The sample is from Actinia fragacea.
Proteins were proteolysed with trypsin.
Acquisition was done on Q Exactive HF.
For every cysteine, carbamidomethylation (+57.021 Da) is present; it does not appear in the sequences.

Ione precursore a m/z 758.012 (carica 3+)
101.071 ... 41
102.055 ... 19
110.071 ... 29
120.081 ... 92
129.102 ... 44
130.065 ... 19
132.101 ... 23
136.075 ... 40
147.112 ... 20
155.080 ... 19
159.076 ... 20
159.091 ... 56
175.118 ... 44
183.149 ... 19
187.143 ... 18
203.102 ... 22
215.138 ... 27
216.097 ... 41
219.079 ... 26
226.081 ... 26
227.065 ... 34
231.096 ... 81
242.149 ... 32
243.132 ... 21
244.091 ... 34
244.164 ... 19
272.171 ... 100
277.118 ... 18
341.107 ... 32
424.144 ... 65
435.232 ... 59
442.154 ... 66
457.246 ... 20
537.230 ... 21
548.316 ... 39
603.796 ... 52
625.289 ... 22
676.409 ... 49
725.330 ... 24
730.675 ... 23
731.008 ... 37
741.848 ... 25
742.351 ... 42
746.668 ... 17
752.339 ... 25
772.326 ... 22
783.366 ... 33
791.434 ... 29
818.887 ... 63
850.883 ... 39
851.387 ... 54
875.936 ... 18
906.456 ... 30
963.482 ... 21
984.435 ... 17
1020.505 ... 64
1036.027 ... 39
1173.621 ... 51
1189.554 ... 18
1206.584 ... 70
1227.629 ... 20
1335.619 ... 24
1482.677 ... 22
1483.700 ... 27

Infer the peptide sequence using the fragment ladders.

The precursor at m/z 758.012, charge 3+, has a neutral mass of 2271.014 Da.

y ladder, read from the C-terminal end, beginning with water plus a proton (19.018):
y1 175.118: +156.100 = R
y2 272.171: +97.053 = P
y3 435.232: +163.061 = Y
y4 548.316: +113.084 = L/I
y5 676.409: +128.093 = K
y6 791.434: +115.025 = D
y7 906.456: +115.022 = D
y8 1020.505: +114.049 = N
y9 1206.584: +186.079 = W
y10 1335.619: +129.035 = E
y11 1482.677: +147.058 = F
What is left from the last y ion to MH+: 789.34 = residues left unassigned

Result: <789.34>FEWNDDKLYPR, incomplete where a mass is shown. L stands for leucine or isoleucine, which have the same mass.

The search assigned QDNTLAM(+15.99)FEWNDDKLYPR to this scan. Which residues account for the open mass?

789.34 Da is QDNTLAM(+15.99), whose residues add up to 789.333.
Whole peptide: calculated 2271.027 Da, measured 2271.014.

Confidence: 90%
Fragment matches: 101.071 = a1 | 102.055 = immonium E | 120.081 = immonium F | 136.075 = immonium Y | 159.091 = immonium W | 175.118 = y1 | 187.143 = int TL-CO | 215.138 = int TL | 216.097 = a2 | 219.079 = int AM(+15.99) | 226.081 = b2-H2O | 227.065 = b2-NH3 | 244.091 = b2 | 272.171 = y2 | 277.118 = int FE | 341.107 = b3-NH3 | 435.232 = y3 | 442.154 = b4-NH3 | 548.316 = y4 | 603.796 = y9(2+) | 625.289 = b6-H2O | 676.409 = y5 | 741.848 = y11(2+) | 742.351 = y11(2+) M+1 | 752.339 = prec-NH3(3+) | 772.326 = b7-H2O | 791.434 = y6 | 818.887 = y13-CH4SO(2+) | 850.883 = y13(2+) | 851.387 = y13(2+) M+1 | 906.456 = y7 | 1020.505 = y8 | 1189.554 = y9-NH3 | 1206.584 = y9 | 1335.619 = y10 | 1482.677 = y11